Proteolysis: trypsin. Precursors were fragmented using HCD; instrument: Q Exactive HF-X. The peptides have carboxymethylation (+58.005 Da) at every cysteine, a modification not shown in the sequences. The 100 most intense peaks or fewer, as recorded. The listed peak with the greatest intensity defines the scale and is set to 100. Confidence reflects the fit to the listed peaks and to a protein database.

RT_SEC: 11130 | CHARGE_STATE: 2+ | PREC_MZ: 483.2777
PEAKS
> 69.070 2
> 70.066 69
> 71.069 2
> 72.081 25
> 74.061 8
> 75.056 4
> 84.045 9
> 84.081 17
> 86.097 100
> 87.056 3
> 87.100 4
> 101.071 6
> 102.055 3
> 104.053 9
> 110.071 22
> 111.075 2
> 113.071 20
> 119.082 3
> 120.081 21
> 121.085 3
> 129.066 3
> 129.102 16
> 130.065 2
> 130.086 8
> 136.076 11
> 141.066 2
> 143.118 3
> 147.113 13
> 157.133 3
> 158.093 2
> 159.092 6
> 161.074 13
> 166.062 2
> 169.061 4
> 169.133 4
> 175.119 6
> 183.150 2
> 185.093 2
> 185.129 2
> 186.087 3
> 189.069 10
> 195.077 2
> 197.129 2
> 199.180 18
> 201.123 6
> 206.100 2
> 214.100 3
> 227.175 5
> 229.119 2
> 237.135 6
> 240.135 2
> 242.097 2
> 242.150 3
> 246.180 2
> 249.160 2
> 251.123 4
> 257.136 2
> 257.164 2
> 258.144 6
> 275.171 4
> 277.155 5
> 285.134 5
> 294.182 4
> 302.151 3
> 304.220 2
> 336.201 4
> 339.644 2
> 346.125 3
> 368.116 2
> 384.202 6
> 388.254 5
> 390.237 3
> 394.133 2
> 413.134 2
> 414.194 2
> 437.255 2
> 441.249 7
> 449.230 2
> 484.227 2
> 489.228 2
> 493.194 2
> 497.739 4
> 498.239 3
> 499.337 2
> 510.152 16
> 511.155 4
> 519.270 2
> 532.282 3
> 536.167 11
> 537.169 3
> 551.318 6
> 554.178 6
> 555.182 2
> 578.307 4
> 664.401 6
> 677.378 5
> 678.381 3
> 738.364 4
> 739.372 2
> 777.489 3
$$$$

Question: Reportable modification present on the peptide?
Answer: No modifications to list.

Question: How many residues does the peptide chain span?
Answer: 8 amino acid residues.

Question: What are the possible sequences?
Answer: GMILYLQK, secure, 99%

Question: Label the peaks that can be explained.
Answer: y1 (147.113), y2 (275.171), y3 (388.254), y4 (551.318), y5 (664.401), y6 (777.489), b2 (189.069), b3 (302.151), b5 (578.307), y1-18 (129.102), y1-17 (130.086), y2-17 (258.144), a2 (161.074), internal ILY (390.237), Q-17 immonium (84.045), K-17 immonium (84.081), L/I immonium (86.097), Q immonium (101.071), M immonium (104.053), Y immonium (136.076), L/I immonium isotope (87.100)